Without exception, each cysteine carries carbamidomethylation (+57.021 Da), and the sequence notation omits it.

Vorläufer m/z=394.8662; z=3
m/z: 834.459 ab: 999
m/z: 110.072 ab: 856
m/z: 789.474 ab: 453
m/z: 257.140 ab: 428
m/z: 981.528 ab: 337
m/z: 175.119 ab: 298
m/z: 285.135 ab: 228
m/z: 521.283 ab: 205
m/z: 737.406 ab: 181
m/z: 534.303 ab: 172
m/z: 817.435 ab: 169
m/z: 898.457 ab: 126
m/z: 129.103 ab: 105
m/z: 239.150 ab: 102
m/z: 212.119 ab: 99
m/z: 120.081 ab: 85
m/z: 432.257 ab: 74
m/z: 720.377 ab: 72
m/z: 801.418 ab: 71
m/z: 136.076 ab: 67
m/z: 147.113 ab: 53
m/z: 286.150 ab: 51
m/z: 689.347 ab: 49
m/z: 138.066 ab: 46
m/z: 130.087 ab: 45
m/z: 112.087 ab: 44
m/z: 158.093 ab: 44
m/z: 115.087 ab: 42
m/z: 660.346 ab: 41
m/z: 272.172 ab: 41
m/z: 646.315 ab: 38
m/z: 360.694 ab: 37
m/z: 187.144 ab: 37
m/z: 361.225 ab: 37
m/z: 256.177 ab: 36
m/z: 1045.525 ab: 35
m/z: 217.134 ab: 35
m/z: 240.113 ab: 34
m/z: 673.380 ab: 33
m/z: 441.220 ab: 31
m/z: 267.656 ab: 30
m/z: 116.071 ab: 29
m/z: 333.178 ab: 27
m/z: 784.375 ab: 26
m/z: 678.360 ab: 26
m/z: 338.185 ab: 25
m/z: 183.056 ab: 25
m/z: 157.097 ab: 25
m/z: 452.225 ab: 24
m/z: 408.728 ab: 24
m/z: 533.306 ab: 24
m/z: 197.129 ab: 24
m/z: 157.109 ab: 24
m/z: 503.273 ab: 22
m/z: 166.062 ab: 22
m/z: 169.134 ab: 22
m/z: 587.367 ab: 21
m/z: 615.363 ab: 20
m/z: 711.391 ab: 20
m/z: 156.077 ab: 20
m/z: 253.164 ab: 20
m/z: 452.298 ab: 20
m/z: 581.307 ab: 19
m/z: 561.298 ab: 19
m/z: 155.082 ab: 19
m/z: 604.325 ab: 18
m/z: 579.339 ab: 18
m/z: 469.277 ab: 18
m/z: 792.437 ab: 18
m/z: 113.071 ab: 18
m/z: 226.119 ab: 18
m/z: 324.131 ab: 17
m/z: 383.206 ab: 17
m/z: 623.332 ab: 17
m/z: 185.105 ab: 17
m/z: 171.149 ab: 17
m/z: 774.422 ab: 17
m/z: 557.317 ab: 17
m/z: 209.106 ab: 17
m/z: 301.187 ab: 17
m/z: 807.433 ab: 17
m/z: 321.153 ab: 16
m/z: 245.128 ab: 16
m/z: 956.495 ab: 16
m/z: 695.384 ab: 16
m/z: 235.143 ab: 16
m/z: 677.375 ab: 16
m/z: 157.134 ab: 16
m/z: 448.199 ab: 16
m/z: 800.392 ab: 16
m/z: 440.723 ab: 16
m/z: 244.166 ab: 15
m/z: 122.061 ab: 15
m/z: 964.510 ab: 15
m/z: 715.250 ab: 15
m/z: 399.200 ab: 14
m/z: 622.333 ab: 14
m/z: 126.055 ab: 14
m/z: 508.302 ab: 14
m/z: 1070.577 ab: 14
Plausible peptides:
- HFPPM[+15.9949]RPER (98%)
PTMs: oxidation on M5
Mass error: +0.3 ppm
Protein: WD repeat domain phosphoinositide-interacting protein 2 isoform X1 (LOC118264771, A0A9R0CY20)
Location: 430-438
Protein's organism: Spodoptera frugiperda
Neutral mass: 1181.577 Da
Fragment annotation:
  110.07 Imm-H
  112.09 Imm-R-NH3
  120.08 Imm-F
  157.11 y1-H2O
  158.09 y1-NH3
  175.12 y1
  257.14 a2
  285.14 b2
  286.15 y2-H2O
  383.21 y3-H2O
  440.72 y7-H2O²⁺
  441.22 y7-NH3²⁺
  557.32 y4
  737.41 y6-CH4SO
  784.38 y6-NH3
  834.46 y7-CH4SO
  898.46 y7
  981.53 y8-CH4SO
  1045.53 y8

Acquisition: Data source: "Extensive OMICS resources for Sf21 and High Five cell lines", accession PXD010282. Organisms in this study: Spodoptera frugiperda and Trichoplusia ni. Sample conditions: strain: Sf21; material: cells; extract: tryptic peptides, high pH reversed-phase prefractionated; method: MaxQuant Andromeda peak list, HCD FTMS. Proteins were proteolysed with trypsin. Multiply charged fragments may be listed at their singly charged m/z, since the data were charge-deconvoluted.